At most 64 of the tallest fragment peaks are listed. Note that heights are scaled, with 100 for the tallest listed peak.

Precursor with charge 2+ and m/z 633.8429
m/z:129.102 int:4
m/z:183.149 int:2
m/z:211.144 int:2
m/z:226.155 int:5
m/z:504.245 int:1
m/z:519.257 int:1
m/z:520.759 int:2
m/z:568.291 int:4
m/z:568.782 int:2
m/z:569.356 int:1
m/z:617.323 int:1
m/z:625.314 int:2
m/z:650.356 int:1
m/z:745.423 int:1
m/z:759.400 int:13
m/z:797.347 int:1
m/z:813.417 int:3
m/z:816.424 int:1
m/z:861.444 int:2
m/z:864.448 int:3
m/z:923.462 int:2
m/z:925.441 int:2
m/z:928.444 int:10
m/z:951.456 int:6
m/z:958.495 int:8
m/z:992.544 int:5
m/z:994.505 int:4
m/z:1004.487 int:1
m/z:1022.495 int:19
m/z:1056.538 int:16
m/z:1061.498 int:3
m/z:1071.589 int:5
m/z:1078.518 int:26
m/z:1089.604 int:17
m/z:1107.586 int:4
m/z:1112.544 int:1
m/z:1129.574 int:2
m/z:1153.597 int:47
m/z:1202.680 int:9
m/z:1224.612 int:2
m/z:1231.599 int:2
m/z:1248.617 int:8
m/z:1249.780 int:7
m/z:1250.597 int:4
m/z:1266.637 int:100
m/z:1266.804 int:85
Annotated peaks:
183.15  a2
211.14  b2
504.25  y5-H2O
568.29  b10++
568.78  y10-NH3++
617.32  b5
650.36  y6
745.42  b6
813.42  y7
864.45  y8-CH4SO
928.44  y8
992.54  y9-CH4SO
1056.54  y9
1071.59  b10-CH4SO
1153.60  y10
Assignment: IPKDYKTM[Oxidation]AAL - 99%
Mods: oxidation on M8; Chemical formula: C57H95N13O17S; Share of listed intensity explained: 23%; Bond coverage: 7 of 10; Source protein: cAMP-dependent protein kinase type I-alpha regulatory subunit (PRKAR1A, P10644); Location: 118-128; Species: Homo sapiens; Neutral mass: 1265.671 Da; Stretches of unproven order: T7-A10
Probable second peptide in the scan: HPRRPDGFDGL, 2+, precursor 633.82. Ions: b6 759.40, b7 816.42, b9 1078.52, y10 1129.57

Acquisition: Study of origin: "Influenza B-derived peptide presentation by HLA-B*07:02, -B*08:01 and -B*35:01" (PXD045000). This one is from Homo sapiens. Sample details: strain: C1R.B*07:02; material: B-lymphoblastoid cells; genotype: transfected with HLA-B*07:02; treatment: uninfected; extract: HLA class I peptides immunopurified with W6/32 antibody; fraction: pool 6. No digest: the peptides were measured without adding a protease. The measurements were made on Q Exactive.